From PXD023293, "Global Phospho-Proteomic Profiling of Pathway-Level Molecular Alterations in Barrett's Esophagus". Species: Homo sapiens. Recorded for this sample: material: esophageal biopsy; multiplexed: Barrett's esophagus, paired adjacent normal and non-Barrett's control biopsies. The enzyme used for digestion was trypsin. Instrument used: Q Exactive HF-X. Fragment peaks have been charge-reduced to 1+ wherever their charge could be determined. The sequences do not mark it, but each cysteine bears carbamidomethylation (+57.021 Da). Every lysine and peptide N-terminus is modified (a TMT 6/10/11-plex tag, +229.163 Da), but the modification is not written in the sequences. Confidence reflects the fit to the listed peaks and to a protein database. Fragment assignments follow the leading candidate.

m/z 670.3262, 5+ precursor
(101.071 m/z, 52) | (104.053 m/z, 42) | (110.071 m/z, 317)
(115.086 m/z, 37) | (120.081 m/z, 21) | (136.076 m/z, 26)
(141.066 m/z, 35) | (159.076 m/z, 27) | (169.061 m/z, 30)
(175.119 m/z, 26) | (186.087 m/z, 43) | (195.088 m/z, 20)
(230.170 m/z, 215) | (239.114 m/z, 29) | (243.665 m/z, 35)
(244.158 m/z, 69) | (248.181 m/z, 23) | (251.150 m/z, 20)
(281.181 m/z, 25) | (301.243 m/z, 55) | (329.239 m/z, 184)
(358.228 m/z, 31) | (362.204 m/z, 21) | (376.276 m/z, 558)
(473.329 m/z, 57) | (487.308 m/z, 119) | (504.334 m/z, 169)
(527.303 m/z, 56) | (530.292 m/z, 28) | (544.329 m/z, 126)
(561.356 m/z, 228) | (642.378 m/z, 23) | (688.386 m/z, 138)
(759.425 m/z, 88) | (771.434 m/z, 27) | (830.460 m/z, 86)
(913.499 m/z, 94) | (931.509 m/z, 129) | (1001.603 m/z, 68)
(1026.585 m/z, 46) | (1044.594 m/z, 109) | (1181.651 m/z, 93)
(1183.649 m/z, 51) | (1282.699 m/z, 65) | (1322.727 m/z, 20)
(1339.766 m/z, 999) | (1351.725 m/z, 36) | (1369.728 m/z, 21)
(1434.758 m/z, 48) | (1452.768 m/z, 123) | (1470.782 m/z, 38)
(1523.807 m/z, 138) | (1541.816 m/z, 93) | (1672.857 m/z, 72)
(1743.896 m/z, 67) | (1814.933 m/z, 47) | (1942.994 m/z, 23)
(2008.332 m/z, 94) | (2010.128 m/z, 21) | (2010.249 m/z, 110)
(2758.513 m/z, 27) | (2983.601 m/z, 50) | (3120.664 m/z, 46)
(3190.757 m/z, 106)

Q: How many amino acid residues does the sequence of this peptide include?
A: 28 amino acid residues.

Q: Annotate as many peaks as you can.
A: Imm-Q 101.071; Imm-M 104.053; Imm-H 110.071; Imm-F 120.081; int GT-18 141.066; int GT 159.076; int GQ 186.087; int HG 195.088; whole tag 230.170; int HT 239.114; y2-17^2+ 244.158; int LH 251.150; y3^2+ 281.181; a1 301.243; b1 329.239; y1 376.276; y2-17 487.308; y2 504.334; y3-17 544.329; y3 561.356; b4 688.386; b5 759.425; b6 830.460; b7-18 913.499; b7 931.509; b8-18 1026.585; b8 1044.594; b9 1181.651; b10 1282.699; b11-18 1351.725; b11 1369.728; b12-18 1452.768; b12 1470.782; b13-18 1523.807; b13 1541.816; b14 1672.857; b15 1743.896; b16 1814.933; b17 1942.994

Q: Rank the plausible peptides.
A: VPFDAATLHTSTAMAAQHGM[Oxidation]DDDGTGQK (99%)

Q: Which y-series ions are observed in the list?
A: y1, y2 and y3.

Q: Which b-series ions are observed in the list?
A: b1, b4, b5, b6, b7, b8, b9, b10, b11, b12, b13, b14, b15, b16 and b17.